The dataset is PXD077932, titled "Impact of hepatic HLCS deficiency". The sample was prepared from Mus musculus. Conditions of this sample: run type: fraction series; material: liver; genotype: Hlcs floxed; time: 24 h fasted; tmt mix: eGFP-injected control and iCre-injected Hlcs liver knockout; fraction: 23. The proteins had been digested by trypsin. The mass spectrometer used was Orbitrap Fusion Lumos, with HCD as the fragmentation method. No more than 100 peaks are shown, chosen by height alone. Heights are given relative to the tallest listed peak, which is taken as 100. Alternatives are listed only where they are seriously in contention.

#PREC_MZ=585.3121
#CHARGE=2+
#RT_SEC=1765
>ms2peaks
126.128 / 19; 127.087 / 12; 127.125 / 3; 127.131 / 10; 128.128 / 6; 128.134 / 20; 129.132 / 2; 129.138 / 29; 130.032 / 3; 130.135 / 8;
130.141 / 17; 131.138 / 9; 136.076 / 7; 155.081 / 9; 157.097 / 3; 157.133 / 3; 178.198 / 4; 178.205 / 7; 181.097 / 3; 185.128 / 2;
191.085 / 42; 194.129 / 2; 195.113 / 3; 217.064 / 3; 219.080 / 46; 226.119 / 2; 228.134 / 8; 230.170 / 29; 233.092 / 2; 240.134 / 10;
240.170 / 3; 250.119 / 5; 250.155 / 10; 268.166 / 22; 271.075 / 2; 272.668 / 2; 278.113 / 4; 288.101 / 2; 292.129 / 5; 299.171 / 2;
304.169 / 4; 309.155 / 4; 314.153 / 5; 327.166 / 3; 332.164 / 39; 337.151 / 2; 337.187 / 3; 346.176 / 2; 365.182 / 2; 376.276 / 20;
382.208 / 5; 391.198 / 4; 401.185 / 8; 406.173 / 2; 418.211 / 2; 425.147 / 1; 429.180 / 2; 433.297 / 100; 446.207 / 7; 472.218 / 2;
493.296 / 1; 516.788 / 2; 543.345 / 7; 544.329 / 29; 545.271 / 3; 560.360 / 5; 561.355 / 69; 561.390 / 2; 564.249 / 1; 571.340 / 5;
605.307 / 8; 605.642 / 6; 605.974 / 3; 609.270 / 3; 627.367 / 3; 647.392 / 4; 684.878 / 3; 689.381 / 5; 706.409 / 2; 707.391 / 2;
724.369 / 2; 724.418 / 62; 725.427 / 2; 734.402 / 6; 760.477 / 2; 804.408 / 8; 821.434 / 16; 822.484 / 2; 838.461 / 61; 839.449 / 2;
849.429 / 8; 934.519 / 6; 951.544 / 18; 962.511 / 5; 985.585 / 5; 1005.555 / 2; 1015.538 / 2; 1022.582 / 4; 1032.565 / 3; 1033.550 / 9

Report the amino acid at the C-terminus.
K = lysine.

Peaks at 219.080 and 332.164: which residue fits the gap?
The two peaks differ by 113.084; this matches leucine or isoleucine (L/I), residue mass 113.084.

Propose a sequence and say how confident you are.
{"M[Oxidation]ALNYQGK[TMT6plex]": "confident"}

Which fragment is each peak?
126.13 is reporter; 127.13 is reporter; 127.13 is reporter; 128.13 is reporter; 128.13 is reporter; 129.13 is reporter; 129.14 is reporter; 130.14 is reporter; 130.14 is reporter; 131.14 is reporter; 136.08 is immonium Y; 155.08 is b2-CH4SO; 157.13 is int AL-CO; 185.13 is int AL; 191.09 is a2; 219.08 is b2; 228.13 is int LN; 230.17 is intact tag; 250.12 is int NY-CO; 268.17 is b3-CH4SO; 278.11 is int NY; 292.13 is int YQ; 299.17 is int ALN; 304.17 is a3; 314.15 is b3-H2O; 332.16 is b3; 376.28 is y1; 382.21 is b4-CH4SO; 391.20 is int LNY; 406.17 is int NYQ; 418.21 is a4; 429.18 is b4-NH3; 433.30 is y2; 446.21 is b4; 543.35 is y3-H2O; 544.33 is y3-NH3; 545.27 is b5-CH4SO; 561.36 is y3; 609.27 is b5; 706.41 is y4-H2O; 707.39 is y4-NH3; 724.42 is y4; 725.43 is y4 13C; 821.43 is y5-NH3; 838.46 is y5; 934.52 is y6-NH3; 951.54 is y6; 1005.56 is y7-NH3; 1022.58 is y7

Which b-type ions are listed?
b2, b3, b4 and b5.

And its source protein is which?
Phospholipid-transporting ATPase 11C (Atp11c, Q9QZW0), residues 270 to 277.